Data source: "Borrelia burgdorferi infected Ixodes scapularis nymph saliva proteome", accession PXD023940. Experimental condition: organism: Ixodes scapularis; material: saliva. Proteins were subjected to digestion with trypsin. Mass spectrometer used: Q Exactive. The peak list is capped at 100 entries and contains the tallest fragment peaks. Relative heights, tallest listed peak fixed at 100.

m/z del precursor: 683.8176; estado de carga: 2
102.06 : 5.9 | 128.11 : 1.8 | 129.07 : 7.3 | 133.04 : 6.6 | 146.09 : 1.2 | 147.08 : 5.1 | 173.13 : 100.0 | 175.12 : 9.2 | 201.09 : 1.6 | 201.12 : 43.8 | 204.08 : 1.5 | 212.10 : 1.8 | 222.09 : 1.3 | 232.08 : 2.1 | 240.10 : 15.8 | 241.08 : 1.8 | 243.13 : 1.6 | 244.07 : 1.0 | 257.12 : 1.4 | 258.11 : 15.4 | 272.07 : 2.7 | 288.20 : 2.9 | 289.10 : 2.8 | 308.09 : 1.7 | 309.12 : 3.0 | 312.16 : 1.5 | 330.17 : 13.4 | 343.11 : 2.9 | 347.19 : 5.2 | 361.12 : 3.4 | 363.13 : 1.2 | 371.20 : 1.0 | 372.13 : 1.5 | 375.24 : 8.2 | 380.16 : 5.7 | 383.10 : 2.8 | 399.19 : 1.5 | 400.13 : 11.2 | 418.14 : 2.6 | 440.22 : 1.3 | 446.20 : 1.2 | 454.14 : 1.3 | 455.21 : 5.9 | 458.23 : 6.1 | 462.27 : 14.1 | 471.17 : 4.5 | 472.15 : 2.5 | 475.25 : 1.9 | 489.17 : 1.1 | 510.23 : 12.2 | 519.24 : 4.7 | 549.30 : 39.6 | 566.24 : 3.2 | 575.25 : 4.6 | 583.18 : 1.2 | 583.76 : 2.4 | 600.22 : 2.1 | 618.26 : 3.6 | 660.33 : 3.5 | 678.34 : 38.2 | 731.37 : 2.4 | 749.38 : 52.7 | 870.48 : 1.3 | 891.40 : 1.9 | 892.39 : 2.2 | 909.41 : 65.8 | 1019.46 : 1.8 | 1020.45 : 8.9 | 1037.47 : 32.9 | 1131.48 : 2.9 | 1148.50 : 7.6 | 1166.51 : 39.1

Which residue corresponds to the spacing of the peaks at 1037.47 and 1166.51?
The step is 129.04; glutamate (E) has residue mass 129.04 and matches it.

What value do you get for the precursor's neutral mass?
The calculation (m/z − 1.00728) × 2 returns 1365.621 Da.

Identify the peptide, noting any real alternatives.
SIEQC[Carbamidomethyl]AESSSLR (confident, 99%)

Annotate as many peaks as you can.
a2 (173.13); y8 (909.41); y7 (749.38); b2 (201.12); y5 (549.30); y10 (1166.51); y6 (678.34); y9 (1037.47); int(EQ-18) (240.10); int(EQ) (258.11); y4 (462.27); b3 (330.17); y9-18^2 (510.23); int(EQC[Carbamidomethyl]-18) (400.13); y1 (175.12); y9-17 (1020.45); y3 (375.24); y10-18 (1148.50); C(cam) immonium (133.04); b4 (458.23); y8^2 (455.21); E immonium (102.06); y9^2 (519.24); y10-17^2 (575.25); b5 (618.26); y6-18 (660.33); int(C[Carbamidomethyl]AE) (361.12); int(C[Carbamidomethyl]AE-18) (343.11); y2 (288.20); int(QC[Carbamidomethyl]) (289.10); int(EQC[Carbamidomethyl]) (418.14); y10^2 (583.76); y7-18 (731.37); y8-17 (892.39); int(C[Carbamidomethyl]A) (232.08); y8-18 (891.40); y9-18 (1019.46); int(AE) (201.09); int(IE) (243.13); b3-18 (312.16); int(C[Carbamidomethyl]A-28) (204.08); b4-18 (440.22); y8-18^2 (446.20); int(EQC[Carbamidomethyl]A) (489.17); int(IEQ) (371.20)

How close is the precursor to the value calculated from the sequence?
Error +0.9 ppm vs. calculated m/z 683.8170.

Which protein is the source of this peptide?
Putative lysosomal acid phosphatase (A0A4D5S8C1, Ixodes scapularis), residues 85 to 96; the same sequence is also encoded elsewhere (other genes: 1).

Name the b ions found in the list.
b2, b3, b4 and b5.